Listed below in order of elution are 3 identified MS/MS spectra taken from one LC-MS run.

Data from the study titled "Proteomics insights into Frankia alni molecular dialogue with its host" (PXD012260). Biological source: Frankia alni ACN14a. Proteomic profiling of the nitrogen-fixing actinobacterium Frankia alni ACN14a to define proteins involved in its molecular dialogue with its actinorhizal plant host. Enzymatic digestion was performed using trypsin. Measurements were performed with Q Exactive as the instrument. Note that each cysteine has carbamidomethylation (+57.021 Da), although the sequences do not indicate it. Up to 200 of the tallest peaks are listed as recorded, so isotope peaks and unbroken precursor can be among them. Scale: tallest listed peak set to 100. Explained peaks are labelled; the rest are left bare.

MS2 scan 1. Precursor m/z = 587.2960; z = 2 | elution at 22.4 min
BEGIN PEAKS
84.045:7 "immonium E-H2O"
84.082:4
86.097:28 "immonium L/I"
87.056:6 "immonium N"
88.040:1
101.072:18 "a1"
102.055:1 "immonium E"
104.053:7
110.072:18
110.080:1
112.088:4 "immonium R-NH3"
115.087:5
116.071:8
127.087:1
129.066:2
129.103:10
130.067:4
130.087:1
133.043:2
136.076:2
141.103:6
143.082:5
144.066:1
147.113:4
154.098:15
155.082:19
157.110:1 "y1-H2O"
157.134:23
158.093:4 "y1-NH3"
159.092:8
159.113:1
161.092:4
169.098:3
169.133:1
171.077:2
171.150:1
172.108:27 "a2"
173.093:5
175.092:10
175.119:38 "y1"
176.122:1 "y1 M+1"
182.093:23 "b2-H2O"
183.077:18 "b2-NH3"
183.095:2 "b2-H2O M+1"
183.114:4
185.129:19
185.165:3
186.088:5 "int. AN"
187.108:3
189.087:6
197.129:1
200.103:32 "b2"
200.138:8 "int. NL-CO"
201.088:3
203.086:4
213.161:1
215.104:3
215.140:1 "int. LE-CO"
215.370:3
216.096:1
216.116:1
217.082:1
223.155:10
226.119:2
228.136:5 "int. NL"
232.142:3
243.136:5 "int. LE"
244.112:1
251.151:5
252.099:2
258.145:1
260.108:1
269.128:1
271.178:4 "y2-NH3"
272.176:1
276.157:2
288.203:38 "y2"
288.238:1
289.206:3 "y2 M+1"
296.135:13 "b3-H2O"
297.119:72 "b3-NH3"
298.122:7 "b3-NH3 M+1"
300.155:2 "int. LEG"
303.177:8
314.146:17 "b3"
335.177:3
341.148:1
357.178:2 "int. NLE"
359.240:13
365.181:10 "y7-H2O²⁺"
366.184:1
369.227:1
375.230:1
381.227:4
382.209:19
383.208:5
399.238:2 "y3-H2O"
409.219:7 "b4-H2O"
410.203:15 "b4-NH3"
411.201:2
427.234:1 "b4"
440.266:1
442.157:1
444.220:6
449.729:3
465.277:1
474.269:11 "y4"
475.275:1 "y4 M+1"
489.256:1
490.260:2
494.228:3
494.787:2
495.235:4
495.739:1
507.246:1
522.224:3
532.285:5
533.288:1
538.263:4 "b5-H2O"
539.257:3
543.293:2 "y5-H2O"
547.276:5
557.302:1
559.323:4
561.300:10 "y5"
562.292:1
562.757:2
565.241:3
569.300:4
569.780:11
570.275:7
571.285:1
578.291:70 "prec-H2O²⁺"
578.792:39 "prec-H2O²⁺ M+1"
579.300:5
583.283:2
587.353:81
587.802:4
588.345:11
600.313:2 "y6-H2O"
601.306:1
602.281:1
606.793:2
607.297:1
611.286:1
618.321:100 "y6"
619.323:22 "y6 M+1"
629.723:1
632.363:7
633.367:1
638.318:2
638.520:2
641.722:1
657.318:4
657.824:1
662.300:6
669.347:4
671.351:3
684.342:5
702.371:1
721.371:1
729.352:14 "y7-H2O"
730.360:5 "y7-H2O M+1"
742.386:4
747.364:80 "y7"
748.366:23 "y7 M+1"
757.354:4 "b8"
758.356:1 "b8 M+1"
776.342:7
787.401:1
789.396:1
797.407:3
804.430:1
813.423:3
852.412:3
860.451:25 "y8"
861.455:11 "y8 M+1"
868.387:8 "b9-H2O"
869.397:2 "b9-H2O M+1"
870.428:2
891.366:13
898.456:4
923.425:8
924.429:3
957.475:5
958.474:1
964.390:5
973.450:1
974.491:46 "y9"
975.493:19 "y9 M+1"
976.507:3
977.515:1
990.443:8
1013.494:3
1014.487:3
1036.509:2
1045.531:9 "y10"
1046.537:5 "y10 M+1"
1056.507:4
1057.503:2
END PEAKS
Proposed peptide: QANLEGSGEIR [99%]
Explained intensity: 60%
Residues the ladder does not order: none
Probable co-eluting peptide: AECAANLPDGR, charge 2, m/z 587.27; its peaks: 201.088 b2, 232.142 y2, 444.220 y4, 557.302 y5, 671.351 y6, 742.386 y7, 813.423 y8, 973.450 y9

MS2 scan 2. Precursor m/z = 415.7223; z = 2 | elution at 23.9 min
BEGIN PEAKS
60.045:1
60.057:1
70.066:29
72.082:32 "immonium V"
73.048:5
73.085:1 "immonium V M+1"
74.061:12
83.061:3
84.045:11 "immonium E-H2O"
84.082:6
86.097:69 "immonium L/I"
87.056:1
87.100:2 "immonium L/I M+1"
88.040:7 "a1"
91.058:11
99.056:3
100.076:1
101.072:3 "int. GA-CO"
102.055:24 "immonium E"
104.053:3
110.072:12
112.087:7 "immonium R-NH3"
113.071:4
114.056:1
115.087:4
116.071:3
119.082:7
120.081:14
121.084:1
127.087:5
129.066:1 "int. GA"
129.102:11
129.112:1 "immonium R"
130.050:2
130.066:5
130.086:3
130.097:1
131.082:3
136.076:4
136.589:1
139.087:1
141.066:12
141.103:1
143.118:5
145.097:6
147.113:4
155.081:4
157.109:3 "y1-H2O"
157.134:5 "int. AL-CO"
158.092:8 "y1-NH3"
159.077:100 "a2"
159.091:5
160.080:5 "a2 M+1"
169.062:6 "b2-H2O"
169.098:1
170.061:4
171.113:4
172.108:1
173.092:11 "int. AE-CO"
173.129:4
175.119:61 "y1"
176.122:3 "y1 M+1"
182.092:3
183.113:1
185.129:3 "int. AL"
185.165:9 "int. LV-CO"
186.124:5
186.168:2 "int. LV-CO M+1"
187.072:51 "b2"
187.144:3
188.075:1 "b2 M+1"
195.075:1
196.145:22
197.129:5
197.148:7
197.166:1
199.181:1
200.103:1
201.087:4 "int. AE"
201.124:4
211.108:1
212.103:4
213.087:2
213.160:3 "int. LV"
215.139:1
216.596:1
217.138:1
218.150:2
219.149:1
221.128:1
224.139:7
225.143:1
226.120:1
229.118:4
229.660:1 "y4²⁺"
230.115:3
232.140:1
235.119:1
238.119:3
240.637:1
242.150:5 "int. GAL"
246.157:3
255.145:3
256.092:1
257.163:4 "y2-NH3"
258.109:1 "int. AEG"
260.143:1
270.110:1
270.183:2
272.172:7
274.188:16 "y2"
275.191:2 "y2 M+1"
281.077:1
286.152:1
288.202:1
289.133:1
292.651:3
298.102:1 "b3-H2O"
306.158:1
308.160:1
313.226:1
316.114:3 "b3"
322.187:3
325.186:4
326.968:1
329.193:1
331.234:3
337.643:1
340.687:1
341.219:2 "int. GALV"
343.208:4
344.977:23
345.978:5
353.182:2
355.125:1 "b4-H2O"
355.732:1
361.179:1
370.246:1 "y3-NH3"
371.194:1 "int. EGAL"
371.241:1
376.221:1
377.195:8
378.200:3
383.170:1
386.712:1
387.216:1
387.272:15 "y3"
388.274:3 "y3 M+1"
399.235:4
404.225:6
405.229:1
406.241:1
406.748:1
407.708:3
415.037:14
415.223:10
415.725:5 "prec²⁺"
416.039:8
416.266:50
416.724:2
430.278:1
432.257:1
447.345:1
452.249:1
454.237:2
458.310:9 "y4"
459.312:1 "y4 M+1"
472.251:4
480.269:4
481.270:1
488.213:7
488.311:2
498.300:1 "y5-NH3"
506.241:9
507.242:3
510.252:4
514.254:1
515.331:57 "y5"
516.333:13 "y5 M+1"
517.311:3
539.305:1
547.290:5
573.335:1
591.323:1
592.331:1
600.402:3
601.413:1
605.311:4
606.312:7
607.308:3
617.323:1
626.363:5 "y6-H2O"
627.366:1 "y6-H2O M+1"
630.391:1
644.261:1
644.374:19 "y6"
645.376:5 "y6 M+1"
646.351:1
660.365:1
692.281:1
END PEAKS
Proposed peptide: DAEGALVR [99%]
Explained intensity: 51%
Residues the ladder does not order: D1-A2

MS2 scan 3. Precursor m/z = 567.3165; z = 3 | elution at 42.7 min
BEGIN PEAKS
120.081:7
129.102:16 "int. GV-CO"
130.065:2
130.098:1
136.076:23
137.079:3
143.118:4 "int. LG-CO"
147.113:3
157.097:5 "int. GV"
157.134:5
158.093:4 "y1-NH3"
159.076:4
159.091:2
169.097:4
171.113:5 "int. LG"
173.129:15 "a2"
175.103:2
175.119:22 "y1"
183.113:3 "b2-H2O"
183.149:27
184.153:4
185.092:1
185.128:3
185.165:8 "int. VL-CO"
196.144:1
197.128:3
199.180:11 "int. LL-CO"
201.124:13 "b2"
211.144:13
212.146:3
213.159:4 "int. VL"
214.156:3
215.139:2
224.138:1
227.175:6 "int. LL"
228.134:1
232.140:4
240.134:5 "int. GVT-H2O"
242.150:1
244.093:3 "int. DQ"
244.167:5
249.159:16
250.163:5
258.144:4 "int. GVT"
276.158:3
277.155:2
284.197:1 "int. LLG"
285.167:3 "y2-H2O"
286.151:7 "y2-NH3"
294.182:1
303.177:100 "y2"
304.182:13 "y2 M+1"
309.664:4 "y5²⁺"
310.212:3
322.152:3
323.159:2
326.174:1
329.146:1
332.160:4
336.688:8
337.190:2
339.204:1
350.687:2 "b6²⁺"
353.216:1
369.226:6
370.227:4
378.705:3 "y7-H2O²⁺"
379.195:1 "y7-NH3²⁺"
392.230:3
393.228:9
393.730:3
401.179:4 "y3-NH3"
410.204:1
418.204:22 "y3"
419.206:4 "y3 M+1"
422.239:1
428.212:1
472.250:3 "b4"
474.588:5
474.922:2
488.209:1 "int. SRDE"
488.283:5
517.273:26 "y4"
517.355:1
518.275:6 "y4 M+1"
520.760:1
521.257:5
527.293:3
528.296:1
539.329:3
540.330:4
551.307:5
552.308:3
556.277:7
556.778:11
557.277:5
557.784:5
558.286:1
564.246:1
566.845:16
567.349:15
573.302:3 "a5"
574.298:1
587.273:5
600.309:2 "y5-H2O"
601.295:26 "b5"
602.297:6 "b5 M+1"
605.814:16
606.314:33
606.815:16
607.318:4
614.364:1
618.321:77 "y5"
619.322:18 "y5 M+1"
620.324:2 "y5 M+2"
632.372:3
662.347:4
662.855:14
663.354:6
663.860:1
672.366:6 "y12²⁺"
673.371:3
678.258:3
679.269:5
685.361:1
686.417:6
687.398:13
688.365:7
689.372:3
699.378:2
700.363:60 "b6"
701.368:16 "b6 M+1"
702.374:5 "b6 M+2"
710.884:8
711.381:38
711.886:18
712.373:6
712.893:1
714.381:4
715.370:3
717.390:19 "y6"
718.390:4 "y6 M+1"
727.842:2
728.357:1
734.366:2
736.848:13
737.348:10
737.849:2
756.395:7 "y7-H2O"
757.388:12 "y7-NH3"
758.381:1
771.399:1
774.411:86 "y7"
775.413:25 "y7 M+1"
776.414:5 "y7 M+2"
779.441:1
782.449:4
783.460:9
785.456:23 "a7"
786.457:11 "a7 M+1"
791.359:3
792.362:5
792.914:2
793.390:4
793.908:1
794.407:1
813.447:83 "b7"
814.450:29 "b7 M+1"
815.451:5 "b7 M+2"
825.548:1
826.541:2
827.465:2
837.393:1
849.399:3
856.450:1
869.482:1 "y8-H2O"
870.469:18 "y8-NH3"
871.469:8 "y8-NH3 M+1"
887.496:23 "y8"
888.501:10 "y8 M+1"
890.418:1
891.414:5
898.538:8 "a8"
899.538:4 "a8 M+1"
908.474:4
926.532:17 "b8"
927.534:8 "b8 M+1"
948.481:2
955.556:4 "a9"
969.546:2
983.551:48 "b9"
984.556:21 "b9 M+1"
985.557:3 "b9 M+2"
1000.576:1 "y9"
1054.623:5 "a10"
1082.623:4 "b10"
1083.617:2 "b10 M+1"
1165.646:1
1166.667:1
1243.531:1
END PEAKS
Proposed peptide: ISRDEVLLGVTVDQR [99%]
Explained intensity: 62%
Residues the ladder does not order: I1-S2